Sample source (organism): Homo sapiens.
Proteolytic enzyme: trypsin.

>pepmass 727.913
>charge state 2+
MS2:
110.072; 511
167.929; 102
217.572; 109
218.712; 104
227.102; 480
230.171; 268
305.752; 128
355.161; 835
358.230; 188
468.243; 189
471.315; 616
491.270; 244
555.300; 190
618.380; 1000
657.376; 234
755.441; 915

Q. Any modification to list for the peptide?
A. Yes, as follows: a TMT 6/10/11-plex tag on the N-terminus.

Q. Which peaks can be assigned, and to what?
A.
  618.380 b3
  755.441 b4
  355.161 internal-PEQ
  471.315 b2
  110.072 imm. H
  227.102 internal-PE
  230.171 intact tag
  491.270 b6²⁺
  555.300 b7²⁺
  468.243 internal-PEQL
  358.230 b1

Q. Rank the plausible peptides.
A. (+229.16)-QLFHPEQLIT (probable); else (+229.16)-QIFHPEQLIT (outside chance)

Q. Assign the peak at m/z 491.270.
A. Peak at m/z 491.270, assigned b6²⁺: the first 6 residues (QLFHPE), charge 2+.

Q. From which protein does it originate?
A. Tubulin alpha-1A chain (TUBA1A, Q71U36), residues 85 to 94; it is shared, with other genes numbering 7.

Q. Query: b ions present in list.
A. b1, b2, b3, b4, b6 and b7.